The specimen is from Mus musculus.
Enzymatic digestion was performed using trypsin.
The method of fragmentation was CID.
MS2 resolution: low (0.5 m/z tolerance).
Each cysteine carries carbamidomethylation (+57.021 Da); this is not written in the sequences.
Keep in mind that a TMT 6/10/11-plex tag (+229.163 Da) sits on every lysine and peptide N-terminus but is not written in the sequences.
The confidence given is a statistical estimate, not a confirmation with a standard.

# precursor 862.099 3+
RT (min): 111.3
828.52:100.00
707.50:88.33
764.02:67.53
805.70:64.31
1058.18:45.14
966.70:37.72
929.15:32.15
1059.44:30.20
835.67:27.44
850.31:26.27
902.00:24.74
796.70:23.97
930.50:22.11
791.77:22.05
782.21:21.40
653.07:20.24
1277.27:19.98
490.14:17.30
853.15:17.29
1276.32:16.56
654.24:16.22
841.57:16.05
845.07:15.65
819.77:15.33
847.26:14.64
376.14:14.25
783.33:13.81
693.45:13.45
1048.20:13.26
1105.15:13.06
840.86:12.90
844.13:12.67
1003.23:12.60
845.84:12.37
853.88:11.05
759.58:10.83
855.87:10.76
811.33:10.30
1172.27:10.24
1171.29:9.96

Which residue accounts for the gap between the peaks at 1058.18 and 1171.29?
The two peaks differ by 113.11; this matches leucine or isoleucine (L/I), residue mass 113.08.

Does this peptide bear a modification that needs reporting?
Negative.

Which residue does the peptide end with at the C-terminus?
That is lysine (K).

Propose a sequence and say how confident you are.
MEVGIEDCLHIEFEYNK
Reliability: 99%

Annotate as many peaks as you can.
m/z 376.14: y1
m/z 490.14: y2 or b2
m/z 653.07: y3
m/z 707.50: b10^2
m/z 764.02: b11^2
m/z 782.21: y4
m/z 783.33: y4 M+1
m/z 791.77: y10^2
m/z 828.52: b12^2
m/z 855.87: precursor-18^3
m/z 902.00: b13^2
m/z 929.15: y5
m/z 966.70: b14^2
m/z 1003.23: b7
m/z 1048.20: b15^2 or y15^2
m/z 1058.18: y6
m/z 1105.15: b16^2
m/z 1171.29: y7
m/z 1276.32: b9

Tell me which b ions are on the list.
b7, b9, b10, b11, b12, b13, b14 and b16.

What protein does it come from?
Vacuolar protein sorting-associated protein 26A (Vps26a, P40336), residues 166 to 182 (other genes whose proteins hold it: 1).